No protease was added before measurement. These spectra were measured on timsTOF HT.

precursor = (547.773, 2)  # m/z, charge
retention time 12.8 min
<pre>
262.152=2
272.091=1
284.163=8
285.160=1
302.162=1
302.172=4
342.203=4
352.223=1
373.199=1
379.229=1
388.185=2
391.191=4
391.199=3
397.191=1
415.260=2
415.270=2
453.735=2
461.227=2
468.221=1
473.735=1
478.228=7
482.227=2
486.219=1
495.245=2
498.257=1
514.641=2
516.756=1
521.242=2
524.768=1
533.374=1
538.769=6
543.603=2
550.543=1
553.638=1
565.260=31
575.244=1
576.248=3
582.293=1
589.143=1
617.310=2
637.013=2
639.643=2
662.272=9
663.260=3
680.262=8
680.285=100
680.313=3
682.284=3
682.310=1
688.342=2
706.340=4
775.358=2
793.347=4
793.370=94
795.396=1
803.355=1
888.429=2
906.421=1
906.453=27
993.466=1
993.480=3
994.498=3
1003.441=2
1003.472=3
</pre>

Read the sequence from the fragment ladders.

The 2+ precursor ion, m/z 547.773, has neutral mass 1093.531 Da.

Here is the y series, read from the C-terminus and starting from water plus a proton (19.018):
y2 262.152: +243.134 = a gap consistent with D + K, or R + S
y3 391.191: +129.039 = E
y4 478.228: +87.037 = S
y5 565.260: +87.032 = S
y6 680.285: +115.025 = D
y7 793.370: +113.085 = L/I
y8 906.453: +113.083 = L/I
y9 993.480: +87.027 = S
Remaining mass between the last y ion and MH+: 101.06 = T

The b-ion series, read from the N-terminus, with a start of 1.007 (one proton):
b? 302.172: +301.165 = a stretch of undetermined residues
b? 415.260: +113.088 = L/I
b? 617.310: +202.050 = a gap consistent with D + S

These singly charged ions give only part of the sequence: TSLLDSSE[243.134 Da]. Leu and Ile weigh the same, so both are written L.

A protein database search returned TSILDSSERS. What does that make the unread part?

RS weighs 243.133, for the gap of 243.134.
The whole peptide comes to 1093.525 Da, against 1093.531 measured.

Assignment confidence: near certain
Assigned peaks: y2+ (262.15), b3-H2O+ (284.16), b3+ (302.17), ILD internal (342.20), y7-H2O++ (388.19), y3+ (391.19), y7++ (397.19), b4+ (415.26), y8++ (453.74), y4+ (478.23), b9++ (495.25), prec-H2O++ (538.77), y5+ (565.26), b6+ (617.31), y6-H2O+ (662.27), y6-NH3+ (663.26), y6+ (680.29), y7-H2O+ (775.36), y7+ (793.37), y8-H2O+ (888.43), y8+ (906.45), y9+ (993.48)